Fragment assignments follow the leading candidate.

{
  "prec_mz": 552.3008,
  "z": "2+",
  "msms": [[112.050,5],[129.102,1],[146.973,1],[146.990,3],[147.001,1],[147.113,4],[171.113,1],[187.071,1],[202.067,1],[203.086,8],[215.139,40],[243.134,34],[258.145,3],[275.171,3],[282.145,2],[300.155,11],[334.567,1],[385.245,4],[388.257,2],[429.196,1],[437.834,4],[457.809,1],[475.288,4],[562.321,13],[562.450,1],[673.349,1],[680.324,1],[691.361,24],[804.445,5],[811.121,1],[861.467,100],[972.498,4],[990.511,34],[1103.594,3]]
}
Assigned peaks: 147.113 -> y1+, 275.171 -> y2+, 388.257 -> y3+, 475.288 -> y4+, 562.321 -> y5+, 691.361 -> y6+, 804.445 -> y7+, 861.467 -> y8+, 990.511 -> y9+, 243.134 -> b2+, 300.155 -> b3+, 129.102 -> y1-H2O+, 258.145 -> y2-NH3+, 673.349 -> y6-H2O+, 972.498 -> y9-H2O+, 282.145 -> b3-H2O+, 215.139 -> a2+, 1103.594 -> prec+, 171.113 -> int GL, 187.071 -> int EG, 429.196 -> int EGLE
Sequences that fit:
1. IEGLESSLQK, probability 99%
Modified residues: none | Error: +0.0 ppm | Bond coverage: 9 of 9 | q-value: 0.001 | Residues whose order the peaks leave open: none

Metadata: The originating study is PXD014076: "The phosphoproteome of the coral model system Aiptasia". The sample was prepared from Exaiptasia diaphana. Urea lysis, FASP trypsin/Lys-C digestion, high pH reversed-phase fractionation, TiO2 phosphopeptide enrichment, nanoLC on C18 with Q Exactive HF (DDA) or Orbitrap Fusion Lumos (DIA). The sample: material: whole anemones; extract: TiO2 phosphopeptide enrichment after high pH fractionation. Cleaved with trypsin. Fragment peaks have been charge-reduced to 1+ wherever their charge could be determined.